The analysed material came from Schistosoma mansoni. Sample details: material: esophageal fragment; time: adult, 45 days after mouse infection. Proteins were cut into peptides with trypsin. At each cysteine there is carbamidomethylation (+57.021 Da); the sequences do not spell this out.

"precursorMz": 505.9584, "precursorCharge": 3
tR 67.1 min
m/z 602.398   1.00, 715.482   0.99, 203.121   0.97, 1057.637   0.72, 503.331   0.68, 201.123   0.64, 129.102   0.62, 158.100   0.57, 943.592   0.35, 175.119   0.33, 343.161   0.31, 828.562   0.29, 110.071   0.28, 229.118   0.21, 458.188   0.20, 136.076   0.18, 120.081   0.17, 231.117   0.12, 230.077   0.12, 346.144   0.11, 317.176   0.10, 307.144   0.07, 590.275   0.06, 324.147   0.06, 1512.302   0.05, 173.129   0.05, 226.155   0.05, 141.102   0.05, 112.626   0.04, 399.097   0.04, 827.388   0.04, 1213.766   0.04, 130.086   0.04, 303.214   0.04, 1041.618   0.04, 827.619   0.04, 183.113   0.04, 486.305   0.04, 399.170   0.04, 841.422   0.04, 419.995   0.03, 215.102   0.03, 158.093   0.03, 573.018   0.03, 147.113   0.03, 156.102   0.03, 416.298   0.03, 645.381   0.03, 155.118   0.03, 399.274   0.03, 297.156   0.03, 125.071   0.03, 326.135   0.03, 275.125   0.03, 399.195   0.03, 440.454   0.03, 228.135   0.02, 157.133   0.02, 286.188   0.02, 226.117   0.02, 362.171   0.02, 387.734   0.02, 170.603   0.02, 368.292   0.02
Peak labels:
y1: 175.119
y2: 303.214
y3: 416.298
y4: 503.331
y5: 602.398
y6: 715.482
y7: 828.562
y8: 943.592
y9: 1057.637
b2: 231.117
b3: 346.144
y1-NH3: 158.093
y2-NH3: 286.188
y3-NH3: 399.274
y4-NH3: 486.305
a2: 203.121
int. SL-CO: 173.129
int. SL-H2O: 183.113
int. SL: 201.123
int. VD: 215.102
int. IN: 228.135
int. DI: 229.118
int. ND: 230.077
int. DIN: 343.161
int. DIND: 458.188
Putative IDs:
* MVDINDLLVSLKR 0.99
Modified residues: none
Calculated monoisotopic mass: 1514.8490 Da
Mass error: +2.8 ppm
Explained intensity: 70%
Bond coverage: 11 of 12
Precursor neutral mass: 1514.853 Da
Order not fixed by the main ion series: M1-V2